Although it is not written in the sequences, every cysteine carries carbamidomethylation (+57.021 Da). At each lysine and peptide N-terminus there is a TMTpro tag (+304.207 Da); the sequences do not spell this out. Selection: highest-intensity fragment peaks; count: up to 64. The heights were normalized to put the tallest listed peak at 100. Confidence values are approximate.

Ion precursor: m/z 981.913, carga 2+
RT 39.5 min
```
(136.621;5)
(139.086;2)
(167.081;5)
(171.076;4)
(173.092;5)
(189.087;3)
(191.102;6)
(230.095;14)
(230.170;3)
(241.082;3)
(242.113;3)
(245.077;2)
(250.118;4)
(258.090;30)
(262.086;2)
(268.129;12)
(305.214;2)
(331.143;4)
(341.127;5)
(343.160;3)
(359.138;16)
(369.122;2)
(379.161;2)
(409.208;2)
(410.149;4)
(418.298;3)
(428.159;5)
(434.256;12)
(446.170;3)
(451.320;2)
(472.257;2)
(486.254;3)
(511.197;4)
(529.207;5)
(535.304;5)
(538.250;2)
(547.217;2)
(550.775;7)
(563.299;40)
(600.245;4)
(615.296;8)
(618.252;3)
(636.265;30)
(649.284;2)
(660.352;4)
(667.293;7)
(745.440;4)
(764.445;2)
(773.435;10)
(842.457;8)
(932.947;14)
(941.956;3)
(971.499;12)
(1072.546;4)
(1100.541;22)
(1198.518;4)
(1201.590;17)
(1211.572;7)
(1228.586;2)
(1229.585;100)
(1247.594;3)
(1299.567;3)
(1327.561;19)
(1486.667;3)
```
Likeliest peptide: EEPLS[Phospho]EEEPCTSTA (very high, 99%)
PTMs: phosphorylation on S5
Chemical formula: C71[13C]7H125N16[15N]2O36PS
Intensity explained: 70%
Bond coverage: 7 of 13
Taxon: Homo sapiens
Stretches of unproven order: S5-E7, P9-S12, T13-A14
Matched peaks:
171.076	int TS-H2O
173.092	y2-H2O
189.087	int TS
191.102	y2
230.095	int PC-CO
258.090	int PC
262.086	int CT
305.214	intact tag
341.127	int PCT-H2O
359.138	int PCT
434.256	b1
446.170	int PCTS
535.304	a2
547.217	int PCTST
563.299	b2
618.252	y6-H2O
636.265	y6
660.352	b3
745.440	a4
773.435	b4
842.457	b5-H3PO4
971.499	b6-H3PO4
1100.541	b7-H3PO4
1198.518	b7
1229.585	b8-H3PO4
1299.567	a8
1327.561	b8
1486.667	b10-H3PO4

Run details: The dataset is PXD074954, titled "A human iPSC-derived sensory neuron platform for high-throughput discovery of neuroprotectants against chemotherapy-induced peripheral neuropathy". Sample: Homo sapiens. Experimental condition: run type: fraction series; extract: Fe-NTA phosphopeptide enrichment; fraction: 5. Digestion enzyme: trypsin. Mass spectrometer: Orbitrap Ascend. Fragmentation method: HCD.